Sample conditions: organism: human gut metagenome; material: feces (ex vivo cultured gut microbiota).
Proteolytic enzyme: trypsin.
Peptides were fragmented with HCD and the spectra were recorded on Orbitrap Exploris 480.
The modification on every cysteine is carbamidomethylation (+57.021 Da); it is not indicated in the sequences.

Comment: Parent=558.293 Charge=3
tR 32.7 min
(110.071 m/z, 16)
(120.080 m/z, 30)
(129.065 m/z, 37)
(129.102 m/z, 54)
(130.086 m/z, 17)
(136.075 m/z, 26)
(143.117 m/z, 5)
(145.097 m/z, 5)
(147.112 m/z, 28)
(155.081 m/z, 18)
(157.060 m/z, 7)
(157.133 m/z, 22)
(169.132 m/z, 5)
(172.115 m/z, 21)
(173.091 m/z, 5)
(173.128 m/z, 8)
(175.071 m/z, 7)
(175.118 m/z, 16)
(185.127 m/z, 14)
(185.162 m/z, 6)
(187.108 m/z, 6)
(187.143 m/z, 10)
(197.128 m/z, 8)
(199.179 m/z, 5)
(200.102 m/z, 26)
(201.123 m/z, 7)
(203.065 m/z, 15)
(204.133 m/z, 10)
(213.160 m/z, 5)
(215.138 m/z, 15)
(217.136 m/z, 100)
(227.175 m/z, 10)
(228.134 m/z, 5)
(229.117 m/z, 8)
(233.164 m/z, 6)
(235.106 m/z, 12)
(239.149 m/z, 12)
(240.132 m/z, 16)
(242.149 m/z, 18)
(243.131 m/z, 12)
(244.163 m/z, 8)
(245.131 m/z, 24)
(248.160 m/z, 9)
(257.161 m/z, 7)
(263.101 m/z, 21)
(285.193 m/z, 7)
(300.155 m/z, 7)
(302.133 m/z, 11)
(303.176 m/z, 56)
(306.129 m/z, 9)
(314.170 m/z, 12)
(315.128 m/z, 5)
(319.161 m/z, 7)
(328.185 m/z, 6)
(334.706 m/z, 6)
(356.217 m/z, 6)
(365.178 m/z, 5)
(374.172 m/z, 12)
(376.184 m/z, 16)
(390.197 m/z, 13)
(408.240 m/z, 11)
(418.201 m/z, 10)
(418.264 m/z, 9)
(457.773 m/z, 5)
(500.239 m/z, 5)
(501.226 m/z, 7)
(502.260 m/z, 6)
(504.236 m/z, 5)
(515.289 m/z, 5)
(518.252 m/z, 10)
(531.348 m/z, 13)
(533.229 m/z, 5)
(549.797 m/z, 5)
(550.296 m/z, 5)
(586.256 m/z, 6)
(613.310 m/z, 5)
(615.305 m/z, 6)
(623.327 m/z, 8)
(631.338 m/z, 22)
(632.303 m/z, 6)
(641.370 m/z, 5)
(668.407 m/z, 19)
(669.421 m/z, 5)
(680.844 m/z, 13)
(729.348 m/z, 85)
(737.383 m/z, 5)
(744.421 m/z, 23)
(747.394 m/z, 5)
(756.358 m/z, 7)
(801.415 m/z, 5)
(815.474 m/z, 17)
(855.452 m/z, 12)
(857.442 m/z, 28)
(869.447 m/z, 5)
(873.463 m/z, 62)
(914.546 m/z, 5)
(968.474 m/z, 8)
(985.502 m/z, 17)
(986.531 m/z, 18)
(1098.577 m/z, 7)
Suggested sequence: AGAIDFLQKPVDDQR (0.99)
Modified residues: none
Theoretical neutral mass: 1671.8580 Da
Bonds covered: 14 of 14
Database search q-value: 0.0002
Residues whose order the peaks leave open: none
Labelled peaks:
120.080 → imm F
129.065 → b2
175.118 → y1
200.102 → b3
242.149 → internal GAI
300.155 → internal AID
303.176 → y2
365.178 → y6++
376.184 → internal IDF
418.201 → y3
533.229 → y4
549.797 → y9++
550.296 → y9++ 13C
623.327 → y10++
632.303 → y5
680.844 → y11++
729.348 → y6
737.383 → y12++
801.415 → y14++
857.442 → y7
968.474 → y8-NH3
985.502 → y8
1098.577 → y9